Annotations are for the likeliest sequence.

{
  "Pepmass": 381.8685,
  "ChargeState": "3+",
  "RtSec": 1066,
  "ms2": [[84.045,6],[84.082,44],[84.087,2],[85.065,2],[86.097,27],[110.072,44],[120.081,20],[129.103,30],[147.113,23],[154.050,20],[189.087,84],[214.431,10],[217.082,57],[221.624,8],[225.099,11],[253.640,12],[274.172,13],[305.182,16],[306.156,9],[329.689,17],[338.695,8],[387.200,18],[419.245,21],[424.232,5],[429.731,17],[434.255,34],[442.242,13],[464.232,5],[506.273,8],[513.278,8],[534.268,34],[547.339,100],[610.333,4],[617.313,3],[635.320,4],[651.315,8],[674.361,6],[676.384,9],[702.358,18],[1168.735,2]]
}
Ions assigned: y1 +K 147.11, y3 +SA 305.18, y4 +H 442.24, y4++ 221.62, y5 +A 513.28, y6 +P 610.33, b3 +TRE 387.20, b4 +F 534.27, b6 +PA 702.36, y1-H2O 129.10, y4-H2O 424.23, a4 506.27, a6 674.36, internal-PAH 306.16, imm(E-H2O) 84.05, imm(K-NH3) 84.08, imm(H) 110.07, imm(F) 120.08
Sequence: TREFPAHSAK, probability 99%
Formula: C50H78N16O15 | Intensity explained: 40% | Species: Mus musculus

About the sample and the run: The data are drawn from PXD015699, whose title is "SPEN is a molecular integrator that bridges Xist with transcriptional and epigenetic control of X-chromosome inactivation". The biological material was derived from Mus musculus. Experimental condition: material: nuclear extract; extract: GFP-trap immunoprecipitate. The digestion used trypsin. Instrument and fragmentation method: Q Exactive HF-X, HCD.